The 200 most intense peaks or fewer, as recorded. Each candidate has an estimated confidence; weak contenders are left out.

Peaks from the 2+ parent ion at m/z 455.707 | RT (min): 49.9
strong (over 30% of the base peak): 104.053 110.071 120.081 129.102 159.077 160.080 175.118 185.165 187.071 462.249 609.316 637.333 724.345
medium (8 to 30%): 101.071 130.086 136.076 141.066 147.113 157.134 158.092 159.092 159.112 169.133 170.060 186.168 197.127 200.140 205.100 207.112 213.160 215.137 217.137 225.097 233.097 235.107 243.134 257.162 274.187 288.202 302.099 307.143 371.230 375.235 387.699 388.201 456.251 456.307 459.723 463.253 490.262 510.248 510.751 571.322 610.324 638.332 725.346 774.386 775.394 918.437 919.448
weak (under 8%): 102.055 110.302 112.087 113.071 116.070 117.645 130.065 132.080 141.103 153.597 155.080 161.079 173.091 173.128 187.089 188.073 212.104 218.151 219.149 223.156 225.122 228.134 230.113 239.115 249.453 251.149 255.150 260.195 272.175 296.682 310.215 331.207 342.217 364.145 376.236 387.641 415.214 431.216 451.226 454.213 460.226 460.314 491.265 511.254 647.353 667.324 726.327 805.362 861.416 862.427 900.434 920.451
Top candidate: DADFGMVR
How sure: 98%
Formula: C38H59N11O13S; Theoretical neutral mass: 909.4015 Da; Explained intensity: 34%; Bonds covered: 5 of 7; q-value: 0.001; Precursor neutral mass: 909.399 Da
What each peak is: 175.118 (y1), 274.187 (y2), 462.249 (y4), 609.316 (y5), 724.345 (y6), 187.071 (b2), 302.099 (b3), 158.092 (y1-NH3), 257.162 (y2-NH3), 159.077 (a2), 104.053 (immonium M), 112.087 (immonium R-NH3), 120.081 (immonium F), 160.080 (a2+i), 188.073 (b2+i), 463.253 (y4+i), 610.324 (y5+i), 725.346 (y6+i)
Further peaks fit a co-eluting peptide: VLMTGSHFDTVR, 3+, precursor 454.90. Ions: 213.160 (b2), 375.235 (y3), 490.262 (y4), 637.333 (y5), 774.386 (y6), 861.416 (y7), 918.437 (y8)

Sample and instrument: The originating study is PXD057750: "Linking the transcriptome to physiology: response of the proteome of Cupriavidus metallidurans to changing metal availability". This sample is of Cupriavidus metallidurans CH34 origin. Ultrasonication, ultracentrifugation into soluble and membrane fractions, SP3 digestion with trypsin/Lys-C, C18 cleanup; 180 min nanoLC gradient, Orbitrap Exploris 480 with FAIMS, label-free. Recorded for this sample: medium: Tris-buffered mineral salt medium with sodium gluconate. The protein sample was treated with trypsin for digestion. Instrument = Orbitrap Exploris 480; fragmentation = HCD.